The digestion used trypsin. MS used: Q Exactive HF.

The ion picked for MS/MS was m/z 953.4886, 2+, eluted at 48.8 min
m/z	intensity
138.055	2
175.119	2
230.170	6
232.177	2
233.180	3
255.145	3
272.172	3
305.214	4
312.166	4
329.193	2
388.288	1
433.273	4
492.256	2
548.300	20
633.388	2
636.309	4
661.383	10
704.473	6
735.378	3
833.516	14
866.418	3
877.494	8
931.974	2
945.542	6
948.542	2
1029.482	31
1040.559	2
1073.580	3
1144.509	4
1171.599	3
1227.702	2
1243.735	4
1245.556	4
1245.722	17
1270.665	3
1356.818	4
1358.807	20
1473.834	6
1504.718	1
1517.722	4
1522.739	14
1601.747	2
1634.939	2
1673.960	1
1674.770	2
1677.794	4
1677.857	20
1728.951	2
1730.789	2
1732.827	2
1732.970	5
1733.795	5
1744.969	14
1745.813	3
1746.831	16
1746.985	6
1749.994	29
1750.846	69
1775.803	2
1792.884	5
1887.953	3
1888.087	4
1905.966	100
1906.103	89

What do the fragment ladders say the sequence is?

The precursor at m/z 953.4886 with charge 2+ has a neutral mass of 1904.963 Da.

Here is the y series, read from the C-terminus and starting from water plus a proton (19.018):
y1 175.119: +156.101 = R
y2 272.172: +97.053 = P
y3 329.193: +57.021 = G
y4 492.256: +163.063 = Y
y6 636.309: +144.053 = a mass that would fit G + S
y7 735.378: +99.069 = V
y8 866.418: +131.040 = M
y9 1029.482: +163.064 = Y
y10 1144.509: +115.027 = D
y11 1245.556: +101.047 = T
y12 1677.857: +432.301 = K(+304.21)
y13 1792.884: +115.027 = D
Last y -> MH+ (whole peptide): 113.09 = L/I

b ions in order from the N-terminus, measured from a proton (1.007):
b? 877.494: +876.487 = an unassigned stretch
b? 1040.559: +163.065 = Y
b? 1171.599: +131.040 = M
b? 1270.665: +99.066 = V

From these steps alone: LDK[+304.2071]TDYMV[144.053 Da]YGPR. Mass does not tell L from I, so L stands for either.

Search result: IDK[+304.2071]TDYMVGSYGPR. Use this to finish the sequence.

Gap 144.053 -> GS (144.053)
Total: 1904.963 Da calculated, 1904.963 Da from the precursor.

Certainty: secure
Matched peaks: y1 +R (175.119); y2 +P (272.172); y3 +G (329.193); y4 +Y (492.256); y6 +GS (636.309); y7 +V (735.378); y8 +M (866.418); y9 +Y (1029.482); y10 +D (1144.509); y11 +T (1245.556); y12 +K[+304.2071] (1677.857); y13 +D (1792.884); b5 (877.494); b6 +Y (1040.559); b7 +M (1171.599); b8 +V (1270.665); y2-NH3 (255.145); y3-NH3 (312.166); parent (1905.966); intact tag (305.214)